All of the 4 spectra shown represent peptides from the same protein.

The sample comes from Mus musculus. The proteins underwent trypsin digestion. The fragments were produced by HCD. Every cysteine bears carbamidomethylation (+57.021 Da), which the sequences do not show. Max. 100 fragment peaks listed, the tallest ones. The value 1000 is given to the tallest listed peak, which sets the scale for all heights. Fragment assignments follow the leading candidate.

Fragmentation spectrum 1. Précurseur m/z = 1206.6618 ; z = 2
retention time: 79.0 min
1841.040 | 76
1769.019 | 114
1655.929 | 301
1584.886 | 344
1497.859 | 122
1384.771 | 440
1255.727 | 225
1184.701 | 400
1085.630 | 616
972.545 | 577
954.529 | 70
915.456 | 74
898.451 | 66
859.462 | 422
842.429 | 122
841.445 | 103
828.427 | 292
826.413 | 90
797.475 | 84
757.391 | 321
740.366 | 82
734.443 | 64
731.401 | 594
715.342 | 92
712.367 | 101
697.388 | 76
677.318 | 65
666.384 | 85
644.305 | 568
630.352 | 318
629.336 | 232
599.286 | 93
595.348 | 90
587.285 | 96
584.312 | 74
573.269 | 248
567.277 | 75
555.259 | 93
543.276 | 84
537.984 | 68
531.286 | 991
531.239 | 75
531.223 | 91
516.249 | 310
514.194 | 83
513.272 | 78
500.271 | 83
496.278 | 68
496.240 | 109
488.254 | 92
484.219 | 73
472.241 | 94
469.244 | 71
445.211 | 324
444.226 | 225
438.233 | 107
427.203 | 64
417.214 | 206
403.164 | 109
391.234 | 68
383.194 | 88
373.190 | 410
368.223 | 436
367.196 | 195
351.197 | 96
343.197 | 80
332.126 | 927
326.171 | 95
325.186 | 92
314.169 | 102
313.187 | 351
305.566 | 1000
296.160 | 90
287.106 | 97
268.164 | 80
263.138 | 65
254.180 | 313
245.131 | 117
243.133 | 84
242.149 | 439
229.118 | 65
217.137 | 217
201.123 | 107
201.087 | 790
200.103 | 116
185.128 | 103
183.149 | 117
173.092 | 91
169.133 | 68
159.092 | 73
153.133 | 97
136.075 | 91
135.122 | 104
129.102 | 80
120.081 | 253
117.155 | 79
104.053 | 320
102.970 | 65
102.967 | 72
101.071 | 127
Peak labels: 153.13 [y1 +K[Label:13C(6)]] | 254.18 [y2 +T] | 368.22 [y3 +N] | 531.29 [y4 +Y] | 630.35 [y5 +V] | 731.40 [y6 +T] | 859.46 [y7 +Q] | 972.55 [y8 +L] | 1085.63 [y9 +L] | 1184.70 [y10 +V] | 1255.73 [y11 +A] | 1384.77 [y12 +E] | 1497.86 [y13 +L] | 1584.89 [y14 +S] | 1655.93 [y15 +A] | 1769.02 [y16 +L] | 201.09 [b2 +AE] | 332.13 [b3 +M] | 445.21 [b4 +L] | 573.27 [b5 +Q] | 644.31 [b6 +A] | 757.39 [b7 +L] | 828.43 [b8 +A] | 915.46 [b9 +S] | 135.12 [y1-H2O] | 351.20 [y3-NH3] | 513.27 [y4-H2O] | 841.45 [y7-H2O] | 842.43 [y7-NH3] | 954.53 [y8-H2O] | 427.20 [b4-H2O] | 555.26 [b5-H2O] | 740.37 [b7-NH3] | 173.09 [a2] | 417.21 [a4] | 185.13 [int. AL] | 200.10 [int. QA] | 201.12 [int. SL] | 217.14 [int. ML-CO] | 242.15 [int. LQ] | 243.13 [int. LE] | 245.13 [int. ML] | 263.14 [int. VY] | 296.16 [int. LEA-H2O] | 313.19 [int. LQA] | 314.17 [int. LEA] | 325.19 [int. LQT-H2O] | 343.20 [int. LQT] | 373.19 [int. MLQ] | 444.23 [int. MLQA] | 101.07 [imm. Q] | 104.05 [imm. M] | 136.08 [imm. Y]
ID: AEMLQALASLEAVLLQTVYNTK[Label:13C(6)] (high)

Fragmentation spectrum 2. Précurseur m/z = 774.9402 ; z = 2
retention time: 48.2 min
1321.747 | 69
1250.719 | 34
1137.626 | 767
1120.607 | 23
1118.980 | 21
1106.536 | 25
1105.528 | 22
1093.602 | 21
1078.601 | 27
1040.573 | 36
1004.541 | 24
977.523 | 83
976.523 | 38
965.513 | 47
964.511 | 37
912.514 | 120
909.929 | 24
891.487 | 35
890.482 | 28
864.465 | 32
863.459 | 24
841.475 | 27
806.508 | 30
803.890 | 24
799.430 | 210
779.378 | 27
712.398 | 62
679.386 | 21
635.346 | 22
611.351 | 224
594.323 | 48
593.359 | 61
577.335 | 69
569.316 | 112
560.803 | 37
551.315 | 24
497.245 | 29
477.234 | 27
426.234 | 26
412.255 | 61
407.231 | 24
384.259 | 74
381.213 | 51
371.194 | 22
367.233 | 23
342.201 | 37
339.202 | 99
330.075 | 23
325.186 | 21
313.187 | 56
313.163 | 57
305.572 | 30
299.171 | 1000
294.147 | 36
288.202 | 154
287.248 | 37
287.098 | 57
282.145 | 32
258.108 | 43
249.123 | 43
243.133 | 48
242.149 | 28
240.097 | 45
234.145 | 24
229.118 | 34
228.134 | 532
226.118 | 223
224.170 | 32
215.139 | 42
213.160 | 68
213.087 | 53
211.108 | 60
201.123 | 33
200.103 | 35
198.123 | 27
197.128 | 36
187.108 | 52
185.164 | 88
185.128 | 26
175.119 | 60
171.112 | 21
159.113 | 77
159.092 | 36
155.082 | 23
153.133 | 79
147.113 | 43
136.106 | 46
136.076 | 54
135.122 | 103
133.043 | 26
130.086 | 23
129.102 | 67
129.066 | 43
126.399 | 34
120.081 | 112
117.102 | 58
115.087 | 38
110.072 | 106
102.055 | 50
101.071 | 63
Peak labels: 175.12 [y1 +R] | 288.20 [y2 +I] | 611.35 [y5 +PPE] | 712.40 [y6 +T] | 799.43 [y7 +S] | 912.51 [y8 +I] | 1040.57 [y9 +Q] | 1137.63 [y10 +P] | 569.32 [y10^2+] | 1250.72 [y11 +L] | 1321.75 [y12 +A] | 228.13 [b2 +VQ] | 299.17 [b3 +A] | 412.26 [b4 +L] | 594.32 [y5-NH3] | 1120.61 [y10-NH3] | 560.80 [y10-NH3^2+] | 211.11 [b2-NH3] | 282.15 [b3-NH3] | 384.26 [a4] | 185.13 [int. AL] | 198.12 [int. PQ-CO] | 200.10 [int. QA] | 201.12 [int. IS] | 215.14 [int. EI-CO] | 226.12 [int. PQ] | 242.15 [int. QI] | 243.13 [int. EI] | 313.19 [int. QAL] | 339.20 [int. LPQ] | 426.23 [int. PQIS] | 101.07 [imm. Q] | 102.06 [imm. E]
ID: VQALPQISTPPEIR (high)

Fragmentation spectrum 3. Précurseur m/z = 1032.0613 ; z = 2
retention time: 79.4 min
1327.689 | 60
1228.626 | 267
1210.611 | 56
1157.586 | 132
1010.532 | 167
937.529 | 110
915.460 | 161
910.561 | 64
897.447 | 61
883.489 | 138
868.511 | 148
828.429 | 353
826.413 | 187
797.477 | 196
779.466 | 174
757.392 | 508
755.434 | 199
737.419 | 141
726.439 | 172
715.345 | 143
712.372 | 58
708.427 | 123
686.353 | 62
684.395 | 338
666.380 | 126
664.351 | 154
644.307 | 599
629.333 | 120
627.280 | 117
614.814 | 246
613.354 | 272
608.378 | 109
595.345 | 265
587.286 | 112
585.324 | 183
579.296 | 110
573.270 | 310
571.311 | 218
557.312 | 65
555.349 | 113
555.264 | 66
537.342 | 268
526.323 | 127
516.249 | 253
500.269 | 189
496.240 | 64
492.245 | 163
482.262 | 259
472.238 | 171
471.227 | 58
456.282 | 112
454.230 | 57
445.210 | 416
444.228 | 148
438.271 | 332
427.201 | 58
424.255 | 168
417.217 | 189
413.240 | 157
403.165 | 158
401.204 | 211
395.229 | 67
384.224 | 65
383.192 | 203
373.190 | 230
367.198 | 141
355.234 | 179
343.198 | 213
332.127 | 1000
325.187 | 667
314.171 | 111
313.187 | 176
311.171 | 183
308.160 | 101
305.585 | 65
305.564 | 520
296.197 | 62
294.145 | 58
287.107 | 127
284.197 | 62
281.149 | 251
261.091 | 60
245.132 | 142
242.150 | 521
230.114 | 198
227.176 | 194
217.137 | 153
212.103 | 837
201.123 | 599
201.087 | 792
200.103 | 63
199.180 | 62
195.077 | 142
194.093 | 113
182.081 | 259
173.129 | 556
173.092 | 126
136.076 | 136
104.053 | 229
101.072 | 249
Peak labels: 182.08 [y1 +Y] | 281.15 [y2 +V] | 201.09 [b2 +AE] | 332.13 [b3 +M] | 445.21 [b4 +L] | 573.27 [b5 +Q] | 644.31 [b6 +A] | 757.39 [b7 +L] | 828.43 [b8 +A] | 915.46 [b9 +S] | 1157.59 [b11 +LE] | 1228.63 [b12 +A] | 1327.69 [b13 +V] | 492.25 [y4-H2O] | 427.20 [b4-H2O] | 555.26 [b5-H2O] | 627.28 [b6-NH3] | 897.45 [b9-H2O] | 1010.53 [b10-H2O] | 1210.61 [b12-H2O] | 173.09 [a2] | 417.22 [a4] | 284.20 [int. AVL] | 313.19 [int. LQA] | 314.17 [int. LEA] | 325.19 [int. LQT-H2O] | 343.20 [int. LQT] | 355.23 [int. LLQ] | 373.19 [int. MLQ] | 384.22 [int. QALA] | 401.20 [int. ASLE] | 413.24 [int. LEAV] | 444.23 [int. MLQA] | 456.28 [int. LLQT] | 101.07 [imm. Q] | 104.05 [imm. M] | 136.08 [imm. Y]
ID: AEMLQALASLEAVLLQTVY (high)

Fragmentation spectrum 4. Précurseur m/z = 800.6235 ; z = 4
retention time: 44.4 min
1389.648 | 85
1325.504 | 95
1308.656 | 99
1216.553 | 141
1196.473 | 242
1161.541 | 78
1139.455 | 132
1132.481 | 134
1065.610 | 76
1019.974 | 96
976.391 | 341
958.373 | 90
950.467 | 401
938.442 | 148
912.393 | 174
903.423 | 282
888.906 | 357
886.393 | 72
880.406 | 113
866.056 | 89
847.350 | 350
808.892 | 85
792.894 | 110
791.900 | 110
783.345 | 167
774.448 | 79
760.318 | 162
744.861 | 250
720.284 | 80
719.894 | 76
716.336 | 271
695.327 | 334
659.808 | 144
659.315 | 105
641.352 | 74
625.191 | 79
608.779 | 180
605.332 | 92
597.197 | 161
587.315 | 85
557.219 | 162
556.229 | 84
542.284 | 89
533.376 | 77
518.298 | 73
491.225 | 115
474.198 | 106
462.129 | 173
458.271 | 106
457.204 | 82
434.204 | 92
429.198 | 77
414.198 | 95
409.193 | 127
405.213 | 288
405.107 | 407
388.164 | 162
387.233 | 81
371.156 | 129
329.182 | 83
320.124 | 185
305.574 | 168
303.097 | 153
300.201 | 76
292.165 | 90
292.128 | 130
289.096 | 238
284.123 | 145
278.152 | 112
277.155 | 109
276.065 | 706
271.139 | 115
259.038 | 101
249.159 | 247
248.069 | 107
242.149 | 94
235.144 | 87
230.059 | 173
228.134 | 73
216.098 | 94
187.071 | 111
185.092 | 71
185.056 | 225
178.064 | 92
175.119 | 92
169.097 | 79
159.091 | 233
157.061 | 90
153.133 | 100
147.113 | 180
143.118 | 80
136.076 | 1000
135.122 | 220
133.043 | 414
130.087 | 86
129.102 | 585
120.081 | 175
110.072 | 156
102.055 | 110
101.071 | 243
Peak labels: 153.13 [y1 +K[Label:13C(6)]] | 300.20 [y2 +F] | 387.23 [y3 +S] | 458.27 [y4 +A] | 587.32 [y5 +E] | 950.47 [y8 +PEH] | 659.81 [y12^2+] | 1389.65 [y13 +A] | 695.33 [y13^2+] | 744.86 [y14^2+ +V] | 808.89 [y15^2+ +Q] | 888.91 [y16^2+ +C] | 938.44 [y17^2+ +V] | 1019.97 [y18^2+ +Y] | 277.16 [b2 +LY] | 405.21 [b3 +Q] | 518.30 [b4 +L] | 605.33 [b5 +S] | 1161.54 [b11] | 135.12 [y1-H2O] | 249.16 [a2] | 216.10 [int. AGS] | 228.13 [int. VAG] | 284.12 [int. PAD] | 329.18 [int. QLS] | 371.16 [int. SPAD] | 388.16 [int. VCQ] | 557.22 [int. PADSGE] | 101.07 [imm. Q] | 102.06 [imm. E] | 110.07 [imm. H] | 120.08 [imm. F] | 133.04 [imm. C(cam)] | 136.08 [imm. Y]
ID: LYQLSPADSGEYVCQVAGSSHPEHEASFK[Label:13C(6)] (high)

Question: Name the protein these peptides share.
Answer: Basement membrane-specific heparan sulfate proteoglycan core protein (Hspg2, Q05793).